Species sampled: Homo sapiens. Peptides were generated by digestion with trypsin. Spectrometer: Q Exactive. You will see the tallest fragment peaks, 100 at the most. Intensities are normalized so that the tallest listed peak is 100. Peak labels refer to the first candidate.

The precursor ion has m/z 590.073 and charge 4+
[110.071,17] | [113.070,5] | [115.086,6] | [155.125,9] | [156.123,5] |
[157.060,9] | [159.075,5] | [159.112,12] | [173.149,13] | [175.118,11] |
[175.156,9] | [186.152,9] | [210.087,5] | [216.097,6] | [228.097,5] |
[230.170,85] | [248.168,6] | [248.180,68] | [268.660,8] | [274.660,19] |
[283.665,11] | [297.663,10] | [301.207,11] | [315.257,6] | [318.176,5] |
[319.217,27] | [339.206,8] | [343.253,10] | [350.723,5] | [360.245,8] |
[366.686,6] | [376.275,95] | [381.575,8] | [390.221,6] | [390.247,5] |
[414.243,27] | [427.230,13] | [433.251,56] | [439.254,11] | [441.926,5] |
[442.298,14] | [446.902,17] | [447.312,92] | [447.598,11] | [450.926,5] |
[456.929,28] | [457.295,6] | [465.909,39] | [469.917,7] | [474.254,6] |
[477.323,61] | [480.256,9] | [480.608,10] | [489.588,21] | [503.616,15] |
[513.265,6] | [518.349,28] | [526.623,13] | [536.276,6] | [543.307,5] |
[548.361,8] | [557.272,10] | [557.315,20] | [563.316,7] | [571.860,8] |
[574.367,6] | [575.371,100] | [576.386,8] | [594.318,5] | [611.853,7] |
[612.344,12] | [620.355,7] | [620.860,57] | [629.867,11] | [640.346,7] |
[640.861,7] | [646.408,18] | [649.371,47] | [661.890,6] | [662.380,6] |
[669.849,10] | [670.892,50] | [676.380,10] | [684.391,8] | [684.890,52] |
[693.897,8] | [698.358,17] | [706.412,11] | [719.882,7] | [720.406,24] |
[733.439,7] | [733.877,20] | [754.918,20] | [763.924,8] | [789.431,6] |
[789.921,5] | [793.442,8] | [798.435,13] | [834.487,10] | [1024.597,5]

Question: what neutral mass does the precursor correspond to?
The calculation (m/z − 1.00728) × 4 returns 2356.263 Da.

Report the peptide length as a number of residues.
18 amino acid residues.

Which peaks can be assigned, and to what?
376.275: y1; 447.312: y2; 518.349: y3; 575.371: y4; 646.408: y5; 733.439: y6; 669.849: b8++; 446.902: b8+++; 698.358: b9++; 465.909: b9+++; 733.877: b10++; 489.588: b10+++; 513.265: b11+++; 442.298: b4-H3PO4++; 620.860: b8-H3PO4++; 649.371: b9-H3PO4++; 684.890: b10-H3PO4++; 720.406: b11-H3PO4++; 763.924: b12-H3PO4++; 159.075: internal AS; 216.097: internal SAG; 230.170: intact tag

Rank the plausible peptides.
(+229.16)-RK(+229.16)AS(+79.97)GGQDGAASSAGAAK(+229.16) (fairly confident)

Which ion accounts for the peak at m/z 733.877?
Peak at m/z 733.877, assigned b10++: the first 10 residues (RKASGGQDGA), charge 2+.